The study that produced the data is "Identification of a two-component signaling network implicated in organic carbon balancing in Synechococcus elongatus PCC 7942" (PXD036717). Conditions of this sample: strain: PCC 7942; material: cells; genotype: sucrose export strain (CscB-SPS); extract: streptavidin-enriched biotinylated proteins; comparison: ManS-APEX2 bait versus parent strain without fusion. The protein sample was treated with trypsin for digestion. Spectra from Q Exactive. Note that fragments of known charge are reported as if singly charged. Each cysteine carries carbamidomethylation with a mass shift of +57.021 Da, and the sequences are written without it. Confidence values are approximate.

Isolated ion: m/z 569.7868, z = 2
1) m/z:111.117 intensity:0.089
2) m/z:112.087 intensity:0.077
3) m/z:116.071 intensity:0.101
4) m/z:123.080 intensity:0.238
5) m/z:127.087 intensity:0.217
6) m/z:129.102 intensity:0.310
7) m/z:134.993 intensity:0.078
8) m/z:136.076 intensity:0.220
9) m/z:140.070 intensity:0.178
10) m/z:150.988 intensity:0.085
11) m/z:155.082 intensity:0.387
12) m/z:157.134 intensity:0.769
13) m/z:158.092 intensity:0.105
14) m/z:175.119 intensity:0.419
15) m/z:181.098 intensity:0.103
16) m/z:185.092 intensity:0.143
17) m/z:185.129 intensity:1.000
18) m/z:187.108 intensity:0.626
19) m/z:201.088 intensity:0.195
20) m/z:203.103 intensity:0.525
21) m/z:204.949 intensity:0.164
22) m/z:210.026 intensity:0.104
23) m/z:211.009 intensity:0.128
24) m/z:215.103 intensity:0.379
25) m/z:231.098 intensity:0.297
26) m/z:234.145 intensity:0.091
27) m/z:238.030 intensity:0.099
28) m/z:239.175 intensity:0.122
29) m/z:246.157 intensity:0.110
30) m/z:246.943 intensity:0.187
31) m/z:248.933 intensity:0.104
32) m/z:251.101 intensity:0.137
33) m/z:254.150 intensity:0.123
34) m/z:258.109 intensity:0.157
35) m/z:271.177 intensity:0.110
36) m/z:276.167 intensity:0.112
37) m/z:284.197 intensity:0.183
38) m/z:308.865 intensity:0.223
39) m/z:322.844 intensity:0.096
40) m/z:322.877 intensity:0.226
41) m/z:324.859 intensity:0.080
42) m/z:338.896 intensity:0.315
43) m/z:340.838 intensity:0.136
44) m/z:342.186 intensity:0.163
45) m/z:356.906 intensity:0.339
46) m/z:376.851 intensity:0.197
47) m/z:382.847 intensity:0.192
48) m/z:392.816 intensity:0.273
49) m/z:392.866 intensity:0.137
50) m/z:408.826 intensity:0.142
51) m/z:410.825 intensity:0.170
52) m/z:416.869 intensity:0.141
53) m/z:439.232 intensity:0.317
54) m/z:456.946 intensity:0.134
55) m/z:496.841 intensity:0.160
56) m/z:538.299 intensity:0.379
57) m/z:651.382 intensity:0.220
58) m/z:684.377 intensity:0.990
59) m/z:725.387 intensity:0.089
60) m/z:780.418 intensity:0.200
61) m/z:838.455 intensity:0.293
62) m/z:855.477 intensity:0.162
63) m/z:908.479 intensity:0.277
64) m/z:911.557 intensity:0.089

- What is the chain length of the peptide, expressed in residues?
  Residues: 9.

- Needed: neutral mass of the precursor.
  The expression (m/z − 1.00728) × 2 evaluates to 1137.559 Da.

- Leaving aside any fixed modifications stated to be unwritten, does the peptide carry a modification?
  Negative.

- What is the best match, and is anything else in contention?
  TEQEIVYTR, probability 90%

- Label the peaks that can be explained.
  a2 203.103, y1 175.119, y4 538.299, y3 439.232, b2 231.098, y7 908.479, y5 651.382, immonium Y 136.076, y6 780.418, y2 276.167, y1-NH3 158.092, immonium R-NH3 112.087